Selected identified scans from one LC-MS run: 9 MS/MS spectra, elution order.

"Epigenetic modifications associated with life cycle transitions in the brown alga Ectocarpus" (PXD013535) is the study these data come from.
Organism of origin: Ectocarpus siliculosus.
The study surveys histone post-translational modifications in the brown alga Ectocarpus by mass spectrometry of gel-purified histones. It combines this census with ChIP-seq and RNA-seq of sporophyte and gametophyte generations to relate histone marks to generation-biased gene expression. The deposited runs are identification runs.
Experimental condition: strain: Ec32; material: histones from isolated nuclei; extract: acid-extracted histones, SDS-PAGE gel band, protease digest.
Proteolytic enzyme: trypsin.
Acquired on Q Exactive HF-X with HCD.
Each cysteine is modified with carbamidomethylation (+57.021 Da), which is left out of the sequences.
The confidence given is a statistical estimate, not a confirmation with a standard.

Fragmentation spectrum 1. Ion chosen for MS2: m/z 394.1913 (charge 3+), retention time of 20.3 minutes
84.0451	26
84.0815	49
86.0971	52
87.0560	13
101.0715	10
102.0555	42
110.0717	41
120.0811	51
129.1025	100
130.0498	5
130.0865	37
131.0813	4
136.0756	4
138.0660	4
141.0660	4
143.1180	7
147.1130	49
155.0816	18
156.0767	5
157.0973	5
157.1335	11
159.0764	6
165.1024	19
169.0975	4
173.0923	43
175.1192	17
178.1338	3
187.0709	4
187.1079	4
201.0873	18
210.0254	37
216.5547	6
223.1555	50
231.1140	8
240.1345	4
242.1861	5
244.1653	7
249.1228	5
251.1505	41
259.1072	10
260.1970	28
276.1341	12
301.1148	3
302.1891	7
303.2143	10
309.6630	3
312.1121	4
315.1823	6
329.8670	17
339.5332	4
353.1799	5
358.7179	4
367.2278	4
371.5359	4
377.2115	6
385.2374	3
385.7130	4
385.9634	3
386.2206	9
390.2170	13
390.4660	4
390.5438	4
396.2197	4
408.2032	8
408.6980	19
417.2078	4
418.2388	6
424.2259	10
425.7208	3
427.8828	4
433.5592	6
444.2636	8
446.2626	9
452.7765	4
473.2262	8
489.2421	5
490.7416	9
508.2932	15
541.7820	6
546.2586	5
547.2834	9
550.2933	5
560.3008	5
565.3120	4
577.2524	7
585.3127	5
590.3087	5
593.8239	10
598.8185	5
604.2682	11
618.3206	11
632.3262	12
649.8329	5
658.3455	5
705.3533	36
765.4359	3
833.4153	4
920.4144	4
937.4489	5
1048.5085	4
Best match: AEFQSAEDRK
Probability correct: 99%
Interpreted peaks:
mz,ion
84.0451,Imm-E-H2O
84.0815,Imm-K-NH3
101.0715,Imm-Q
102.0555,Imm-E
120.0811,Imm-F
129.1025,y(1)-H2O
130.0865,y(1)-NH3
147.1130,y(1)
173.0923,a(2)
201.0873,b(2)
303.2143,y(2)
309.6630,y(5)++
353.1799,y(6)++
408.2032,y(7)-H2O++
408.6980,y(7)-NH3++
417.2078,y(7)++
418.2388,y(3)
490.7416,y(8)++
546.2586,y(9)-H2O++
547.2834,y(4)
618.3206,y(5)
705.3533,y(6)
833.4153,y(7)

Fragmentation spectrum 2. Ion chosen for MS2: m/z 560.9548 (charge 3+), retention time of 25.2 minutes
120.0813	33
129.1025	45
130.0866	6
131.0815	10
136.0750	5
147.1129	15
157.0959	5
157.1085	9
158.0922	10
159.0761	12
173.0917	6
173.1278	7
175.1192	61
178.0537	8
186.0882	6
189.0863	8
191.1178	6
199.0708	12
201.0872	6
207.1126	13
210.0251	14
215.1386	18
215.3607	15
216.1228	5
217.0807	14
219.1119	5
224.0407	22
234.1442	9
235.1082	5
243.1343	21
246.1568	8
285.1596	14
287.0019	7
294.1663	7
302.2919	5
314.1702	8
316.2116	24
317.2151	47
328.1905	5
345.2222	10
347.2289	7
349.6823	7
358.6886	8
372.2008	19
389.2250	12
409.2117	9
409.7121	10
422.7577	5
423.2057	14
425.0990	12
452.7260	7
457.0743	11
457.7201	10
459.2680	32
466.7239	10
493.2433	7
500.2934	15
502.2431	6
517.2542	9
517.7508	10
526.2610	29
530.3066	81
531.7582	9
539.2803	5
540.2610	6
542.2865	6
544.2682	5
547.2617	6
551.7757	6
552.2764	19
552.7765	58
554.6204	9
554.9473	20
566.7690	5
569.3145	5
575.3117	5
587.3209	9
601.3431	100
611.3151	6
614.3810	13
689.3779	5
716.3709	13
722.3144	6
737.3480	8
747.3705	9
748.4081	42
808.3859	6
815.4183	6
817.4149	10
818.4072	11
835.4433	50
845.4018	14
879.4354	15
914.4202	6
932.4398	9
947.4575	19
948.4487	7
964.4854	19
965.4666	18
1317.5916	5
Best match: RTNKSEESFAANVAR selected as M+1
Probability correct: 99%
Interpreted peaks:
mz,ion
120.0813,Imm-F
157.1085,y(1)-H2O
158.0922,y(1)-NH3
175.1192,y(1)
186.0882,int. AN
189.0863,int. SE-CO
191.1178,int. FA-CO
199.0708,int. SE-H2O
207.1126,int. SF-CO
217.0807,int. SE
219.1119,int. FA
235.1082,int. SF
246.1568,y(2)
285.1596,b(5)-H2O++
294.1663,b(5)++
345.2222,y(3)
349.6823,b(6)-H2O++
358.6886,b(6)++
372.2008,b(3)
409.7121,y(8)-NH3++
423.2057,b(7)++
457.7201,b(8)-H2O++
459.2680,y(4)
466.7239,b(8)++
500.2934,b(4)
530.3066,y(5)
540.2610,b(9)++
547.2617,y(10)++
554.6204,prec-H2O+++
554.9473,prec-NH3+++
566.7690,b(10)-H2O++
569.3145,b(5)-H2O
587.3209,b(5)
601.3431,y(6)
716.3709,b(6)
748.4081,y(7)
817.4149,a(7)
818.4072,y(8)-NH3
835.4433,y(8)
845.4018,b(7)
914.4202,b(8)-H2O
932.4398,b(8)
947.4575,y(9)-NH3
964.4854,y(9)

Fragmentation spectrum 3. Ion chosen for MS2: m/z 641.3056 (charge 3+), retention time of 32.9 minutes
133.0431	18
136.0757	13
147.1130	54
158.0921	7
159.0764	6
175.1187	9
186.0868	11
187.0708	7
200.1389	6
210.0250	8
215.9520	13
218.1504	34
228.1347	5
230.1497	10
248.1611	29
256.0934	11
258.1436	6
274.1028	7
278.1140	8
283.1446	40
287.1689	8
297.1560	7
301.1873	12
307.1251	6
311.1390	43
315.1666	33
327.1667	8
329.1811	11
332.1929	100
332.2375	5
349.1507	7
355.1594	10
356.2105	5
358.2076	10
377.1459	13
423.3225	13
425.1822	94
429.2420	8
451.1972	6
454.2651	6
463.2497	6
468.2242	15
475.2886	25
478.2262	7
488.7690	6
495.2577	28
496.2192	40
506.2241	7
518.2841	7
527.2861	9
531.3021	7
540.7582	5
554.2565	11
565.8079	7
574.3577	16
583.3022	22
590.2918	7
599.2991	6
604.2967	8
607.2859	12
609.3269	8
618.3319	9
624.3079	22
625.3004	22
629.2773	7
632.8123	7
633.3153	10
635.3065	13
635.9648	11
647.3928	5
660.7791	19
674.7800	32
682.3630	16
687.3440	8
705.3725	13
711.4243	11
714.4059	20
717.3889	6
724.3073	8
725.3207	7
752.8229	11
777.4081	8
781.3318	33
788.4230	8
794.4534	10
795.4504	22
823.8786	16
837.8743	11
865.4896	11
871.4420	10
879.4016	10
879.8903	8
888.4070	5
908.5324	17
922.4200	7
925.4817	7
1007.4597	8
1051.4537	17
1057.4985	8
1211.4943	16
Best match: RLFNSSCGQ(deam)CHVGGITK
Probability correct: 99%
Interpreted peaks:
mz,ion
133.0431,Imm-C(cam)
147.1130,y(1)
228.1347,int. GGI
230.1497,y(2)-H2O
248.1611,y(2)
329.1811,int. GGIT
349.1507,int. FNS
356.2105,y(7)++
475.2886,y(5)
531.3021,b(4)
574.3577,y(6)
618.3319,b(5)
635.3065,prec-H2O+++
674.7800,b(11)++
687.3440,b(6)-H2O
705.3725,b(6)
711.4243,y(7)
724.3073,b(12)++
752.8229,b(13)++
781.3318,b(14)++
837.8743,b(15)++
871.4420,y(8)
879.4016,b(16)-H2O++
879.8903,b(16)-NH3++
888.4070,b(16)++
922.4200,b(8)
1051.4537,b(9)
1057.4985,y(10)
1211.4943,b(10)

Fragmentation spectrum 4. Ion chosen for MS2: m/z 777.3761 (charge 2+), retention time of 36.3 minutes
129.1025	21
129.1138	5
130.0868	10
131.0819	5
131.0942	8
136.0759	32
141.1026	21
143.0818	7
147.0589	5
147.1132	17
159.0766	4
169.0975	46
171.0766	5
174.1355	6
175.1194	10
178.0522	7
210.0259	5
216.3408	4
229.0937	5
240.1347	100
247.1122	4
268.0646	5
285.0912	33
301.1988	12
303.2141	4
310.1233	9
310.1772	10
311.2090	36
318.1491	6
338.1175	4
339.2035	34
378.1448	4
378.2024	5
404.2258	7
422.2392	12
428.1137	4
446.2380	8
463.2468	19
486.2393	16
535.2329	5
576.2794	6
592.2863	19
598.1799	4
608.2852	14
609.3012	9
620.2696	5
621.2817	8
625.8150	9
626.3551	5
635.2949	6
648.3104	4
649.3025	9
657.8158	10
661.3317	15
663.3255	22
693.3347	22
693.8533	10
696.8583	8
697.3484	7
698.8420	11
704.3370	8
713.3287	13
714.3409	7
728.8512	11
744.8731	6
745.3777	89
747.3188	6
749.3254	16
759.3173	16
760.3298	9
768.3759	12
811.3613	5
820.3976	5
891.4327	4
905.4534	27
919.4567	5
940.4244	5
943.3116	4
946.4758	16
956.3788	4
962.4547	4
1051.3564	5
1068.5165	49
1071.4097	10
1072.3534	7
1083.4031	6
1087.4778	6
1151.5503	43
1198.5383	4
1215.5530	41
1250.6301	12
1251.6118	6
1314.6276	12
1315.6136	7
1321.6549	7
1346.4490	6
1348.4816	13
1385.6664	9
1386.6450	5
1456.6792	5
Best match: PAAVM(ox)YELAECRK
Probability correct: 99%
Interpreted peaks:
mz,ion
129.1025,y(1)-H2O
129.1138,Imm-R
130.0868,y(1)-NH3
136.0759,Imm-Y
141.1026,a(2)
143.0818,int. AA
147.1132,y(1)
169.0975,b(2)
240.1347,b(3)
247.1122,int. VM(ox)
303.2141,y(2)
311.2090,a(4)
318.1491,int. AVM(ox)
339.2035,b(4)
422.2392,b(5)-CH4SO
463.2468,y(3)
486.2393,b(5)
576.2794,y(9)-CH4SO++
592.2863,y(4)
608.2852,y(9)++
625.8150,y(10)-CH4SO++
649.3025,b(6)
657.8158,y(10)++
661.3317,y(11)-CH4SO++
663.3255,y(5)
693.3347,y(11)++
728.8512,y(12)++
745.3777,prec-CH4SO++
760.3298,b(7)-H2O
768.3759,prec-H2O++
891.4327,b(8)
905.4534,y(7)
1068.5165,y(8)
1151.5503,y(9)-CH4SO
1198.5383,y(9)-NH3
1215.5530,y(9)
1250.6301,y(10)-CH4SO
1314.6276,y(10)
1321.6549,y(11)-CH4SO
1385.6664,y(11)
1456.6792,y(12)

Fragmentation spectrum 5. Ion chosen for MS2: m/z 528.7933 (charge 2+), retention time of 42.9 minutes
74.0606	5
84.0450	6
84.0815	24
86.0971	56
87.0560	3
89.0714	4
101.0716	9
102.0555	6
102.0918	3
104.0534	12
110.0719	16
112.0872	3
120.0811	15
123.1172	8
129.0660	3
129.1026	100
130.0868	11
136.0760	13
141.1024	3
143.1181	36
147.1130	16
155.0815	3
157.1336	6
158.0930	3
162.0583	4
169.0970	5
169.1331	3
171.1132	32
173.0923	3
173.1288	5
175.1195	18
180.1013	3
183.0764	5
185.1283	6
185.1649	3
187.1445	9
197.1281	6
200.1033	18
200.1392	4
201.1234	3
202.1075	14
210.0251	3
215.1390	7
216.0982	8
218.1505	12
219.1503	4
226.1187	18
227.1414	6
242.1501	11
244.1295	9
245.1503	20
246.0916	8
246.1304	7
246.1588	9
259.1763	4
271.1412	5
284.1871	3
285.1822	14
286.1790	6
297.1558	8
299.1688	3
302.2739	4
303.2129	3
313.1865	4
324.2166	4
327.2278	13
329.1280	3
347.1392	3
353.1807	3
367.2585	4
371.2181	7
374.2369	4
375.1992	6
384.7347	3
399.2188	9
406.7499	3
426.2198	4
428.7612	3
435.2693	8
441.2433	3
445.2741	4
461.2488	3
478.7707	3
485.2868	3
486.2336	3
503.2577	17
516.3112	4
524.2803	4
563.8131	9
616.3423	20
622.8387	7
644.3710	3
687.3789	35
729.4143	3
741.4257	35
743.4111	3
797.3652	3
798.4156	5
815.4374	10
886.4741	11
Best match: GLAQAIQQ(deam)AR
Probability correct: 98%
Interpreted peaks:
mz,ion
84.0450,Imm-Q-NH3
86.0971,Imm-L/I
101.0716,Imm-Q
112.0872,Imm-R-NH3
143.1181,a(2)
158.0930,y(1)-NH3
171.1132,b(2)
175.1195,y(1)
242.1501,b(3)
246.1588,y(2)
271.1412,int. AQA
313.1865,int. LAQ
353.1807,b(4)-NH3
375.1992,y(3)
441.2433,b(5)
486.2336,y(4)-NH3
503.2577,y(4)
616.3423,y(5)
687.3789,y(6)
798.4156,y(7)-NH3
815.4374,y(7)
886.4741,y(8)

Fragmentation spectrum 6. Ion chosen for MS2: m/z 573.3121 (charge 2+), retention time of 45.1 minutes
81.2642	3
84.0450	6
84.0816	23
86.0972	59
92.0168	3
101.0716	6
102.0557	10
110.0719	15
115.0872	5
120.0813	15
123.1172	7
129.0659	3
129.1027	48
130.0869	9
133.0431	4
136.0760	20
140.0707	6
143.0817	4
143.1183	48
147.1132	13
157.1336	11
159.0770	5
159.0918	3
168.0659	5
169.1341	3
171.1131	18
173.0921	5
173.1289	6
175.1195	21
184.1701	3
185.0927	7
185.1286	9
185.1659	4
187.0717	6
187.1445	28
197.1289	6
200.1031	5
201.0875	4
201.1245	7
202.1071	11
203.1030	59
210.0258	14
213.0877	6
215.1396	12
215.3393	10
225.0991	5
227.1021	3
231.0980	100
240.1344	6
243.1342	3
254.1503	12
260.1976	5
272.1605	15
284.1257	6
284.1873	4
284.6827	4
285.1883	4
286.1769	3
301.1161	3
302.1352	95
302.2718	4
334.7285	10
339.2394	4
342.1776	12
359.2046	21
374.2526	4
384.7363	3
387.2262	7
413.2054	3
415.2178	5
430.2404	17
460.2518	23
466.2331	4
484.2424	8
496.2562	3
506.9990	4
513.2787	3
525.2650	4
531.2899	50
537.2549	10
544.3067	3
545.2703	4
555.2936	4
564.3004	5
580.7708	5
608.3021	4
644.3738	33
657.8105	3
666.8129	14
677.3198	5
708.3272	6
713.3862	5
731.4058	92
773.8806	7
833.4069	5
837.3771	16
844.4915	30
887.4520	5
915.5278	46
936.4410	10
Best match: TEALSLATPSR
Probability correct: 99%
Interpreted peaks:
mz,ion
84.0450,Imm-E-H2O
86.0972,Imm-L/I
102.0557,Imm-E
157.1336,int. AL-CO
173.0921,int. AT
173.1289,int. LS-CO
175.1195,y(1)
185.0927,int. PS
185.1286,int. AL
201.0875,int. EA
201.1245,int. LS
203.1030,a(2)
213.0877,b(2)-H2O
231.0980,b(2)
254.1503,int. ALS-H2O
272.1605,int. ALS
284.1257,b(3)-H2O
286.1769,int. LAT
302.1352,b(3)
342.1776,y(3)-NH3
359.2046,y(3)
387.2262,a(4)
415.2178,b(4)
460.2518,y(4)
484.2424,b(5)-H2O
513.2787,y(5)-H2O
531.2899,y(5)
644.3738,y(6)
731.4058,y(7)
844.4915,y(8)
915.5278,y(9)

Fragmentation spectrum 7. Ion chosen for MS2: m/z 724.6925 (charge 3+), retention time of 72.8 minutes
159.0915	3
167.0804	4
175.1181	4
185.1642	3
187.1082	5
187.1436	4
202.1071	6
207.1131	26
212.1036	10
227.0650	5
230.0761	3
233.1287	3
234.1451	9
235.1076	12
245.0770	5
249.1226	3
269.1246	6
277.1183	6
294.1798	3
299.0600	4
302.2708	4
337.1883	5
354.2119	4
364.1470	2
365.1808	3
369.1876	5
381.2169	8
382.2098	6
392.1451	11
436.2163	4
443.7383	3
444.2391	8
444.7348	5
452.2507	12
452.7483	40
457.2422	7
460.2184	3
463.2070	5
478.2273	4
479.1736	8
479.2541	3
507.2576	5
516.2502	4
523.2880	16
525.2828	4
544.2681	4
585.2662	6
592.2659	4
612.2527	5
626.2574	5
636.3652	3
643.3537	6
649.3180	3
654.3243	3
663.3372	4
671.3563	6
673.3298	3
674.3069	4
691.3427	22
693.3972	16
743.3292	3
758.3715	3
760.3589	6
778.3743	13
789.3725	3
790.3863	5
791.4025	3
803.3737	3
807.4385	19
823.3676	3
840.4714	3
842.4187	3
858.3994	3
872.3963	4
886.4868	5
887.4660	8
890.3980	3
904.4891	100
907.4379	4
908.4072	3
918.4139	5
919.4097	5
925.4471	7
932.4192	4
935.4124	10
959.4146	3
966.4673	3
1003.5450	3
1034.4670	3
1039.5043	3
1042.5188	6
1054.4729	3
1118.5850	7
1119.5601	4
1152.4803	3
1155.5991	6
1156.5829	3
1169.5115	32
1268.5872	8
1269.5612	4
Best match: SFKDNVSFEDVPNGLAAFSK
Probability correct: 99%
Interpreted peaks:
mz,ion
187.1082,int. VS
207.1131,a(2)
212.1036,int. PN
227.0650,int. ED-H2O
230.0761,int. DN
234.1451,y(2)
235.1076,b(2)
245.0770,int. ED
249.1226,int. FE-CO
269.1246,int. PNG
277.1183,int. FE
381.2169,y(3)
382.2098,int. PNGL
392.1451,int. FED
443.7383,y(9)-H2O++
444.2391,y(9)-NH3++
452.2507,y(4)
452.7483,y(9)++
457.2422,int. KDNV
460.2184,b(4)-H2O
478.2273,b(4)
523.2880,y(5)
585.2662,b(10)++
592.2659,b(5)
636.3652,y(6)
673.3298,b(6)-H2O
674.3069,b(6)-NH3
691.3427,b(6)
693.3972,y(7)
760.3589,b(7)-H2O
778.3743,b(7)
807.4385,y(8)
886.4868,y(9)-H2O
887.4660,y(9)-NH3
904.4891,y(9)
907.4379,b(8)-H2O
908.4072,b(8)-NH3
925.4471,b(8)
1003.5450,y(10)
1054.4729,b(9)
1118.5850,y(11)
1152.4803,b(10)-NH3
1169.5115,b(10)
1268.5872,b(11)

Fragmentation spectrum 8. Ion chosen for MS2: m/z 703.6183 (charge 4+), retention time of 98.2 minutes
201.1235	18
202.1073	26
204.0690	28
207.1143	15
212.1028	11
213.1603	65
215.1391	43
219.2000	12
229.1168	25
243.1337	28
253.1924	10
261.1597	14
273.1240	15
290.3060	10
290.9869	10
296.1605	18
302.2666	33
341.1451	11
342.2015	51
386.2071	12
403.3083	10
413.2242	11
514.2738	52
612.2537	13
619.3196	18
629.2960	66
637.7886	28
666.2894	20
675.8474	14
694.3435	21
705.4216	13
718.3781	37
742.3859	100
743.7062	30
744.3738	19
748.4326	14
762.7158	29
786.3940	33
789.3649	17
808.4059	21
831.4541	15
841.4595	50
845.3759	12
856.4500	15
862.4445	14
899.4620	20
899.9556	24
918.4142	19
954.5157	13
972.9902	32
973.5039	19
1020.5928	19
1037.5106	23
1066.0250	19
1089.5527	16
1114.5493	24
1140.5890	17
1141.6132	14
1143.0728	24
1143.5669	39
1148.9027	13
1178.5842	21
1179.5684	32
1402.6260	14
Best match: LVELAGPGEFSWREVADLVLDTTHR selected as M+1
Probability correct: 99%
Interpreted peaks:
mz,ion
201.1235,int. VE-CO
207.1143,y(3)++
212.1028,int. GPG
213.1603,b(2)
215.1391,int. EL-CO
229.1168,int. VE
243.1337,int. EL
341.1451,int. GPGE
342.2015,b(3)
413.2242,y(3)
514.2738,y(4)
629.2960,y(5)
675.8474,y(12)-H2O++
742.3859,y(6)
786.3940,b(14)++
841.4595,y(7)
862.4445,b(16)-H2O++
899.4620,y(15)++
899.9556,y(15)++ isotope
972.9902,y(16)++
1037.5106,y(17)++
1066.0250,y(18)++
1114.5493,y(19)++
1140.5890,y(10)
1143.0728,y(20)++
1143.5669,y(20)++ isotope
1178.5842,y(21)++

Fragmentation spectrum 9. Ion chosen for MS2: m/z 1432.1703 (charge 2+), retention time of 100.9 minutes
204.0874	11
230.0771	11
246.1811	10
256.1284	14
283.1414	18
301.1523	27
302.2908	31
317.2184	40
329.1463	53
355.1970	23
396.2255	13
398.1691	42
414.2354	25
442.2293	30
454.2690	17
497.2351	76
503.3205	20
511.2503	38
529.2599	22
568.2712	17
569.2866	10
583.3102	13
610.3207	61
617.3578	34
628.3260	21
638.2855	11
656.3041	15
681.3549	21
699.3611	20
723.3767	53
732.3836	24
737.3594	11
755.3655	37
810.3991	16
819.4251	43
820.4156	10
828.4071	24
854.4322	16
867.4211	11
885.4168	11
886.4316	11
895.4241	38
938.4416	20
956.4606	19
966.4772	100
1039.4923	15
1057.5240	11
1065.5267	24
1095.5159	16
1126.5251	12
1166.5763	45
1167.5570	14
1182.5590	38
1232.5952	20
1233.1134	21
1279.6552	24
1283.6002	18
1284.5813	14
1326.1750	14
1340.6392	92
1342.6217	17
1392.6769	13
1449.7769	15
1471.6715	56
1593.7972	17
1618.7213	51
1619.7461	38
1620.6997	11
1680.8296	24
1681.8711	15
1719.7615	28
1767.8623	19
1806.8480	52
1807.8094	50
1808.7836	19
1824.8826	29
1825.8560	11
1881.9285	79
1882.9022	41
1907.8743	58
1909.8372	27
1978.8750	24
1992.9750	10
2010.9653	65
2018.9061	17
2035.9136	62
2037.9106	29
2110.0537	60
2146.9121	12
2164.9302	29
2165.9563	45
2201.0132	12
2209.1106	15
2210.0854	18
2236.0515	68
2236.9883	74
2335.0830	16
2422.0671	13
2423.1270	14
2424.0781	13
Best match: N(deam)GGVLSVAEGATSTFMGTSEFSDNSVAVK
Probability correct: 99%
Interpreted peaks:
mz,ion
230.0771,b(3)
246.1811,y(2)
301.1523,a(4)
317.2184,y(3)
329.1463,b(4)
414.2354,a(5)
442.2293,b(5)
503.3205,y(5)
511.2503,b(6)-H2O
529.2599,b(6)
610.3207,b(7)-H2O
617.3578,y(6)
628.3260,b(7)
681.3549,b(8)-H2O
699.3611,b(8)
732.3836,y(7)
810.3991,b(9)-H2O
819.4251,y(8)
828.4071,b(9)
867.4211,b(10)-H2O
885.4168,b(10)
938.4416,b(11)-H2O
956.4606,b(11)
966.4772,y(9)
1039.4923,b(12)-H2O
1057.5240,b(12)
1095.5159,y(10)
1126.5251,b(13)-H2O
1182.5590,y(11)
1283.6002,y(12)
1340.6392,y(13)
1392.6769,b(15)
1471.6715,y(14)
1618.7213,y(15)
1719.7615,y(16)
1806.8480,y(17)
1907.8743,y(18)
1978.8750,y(19)
2018.9061,y(20)-NH3
2035.9136,y(20)
2164.9302,y(21)
2236.0515,y(22)
2335.0830,y(23)
2422.0671,y(24)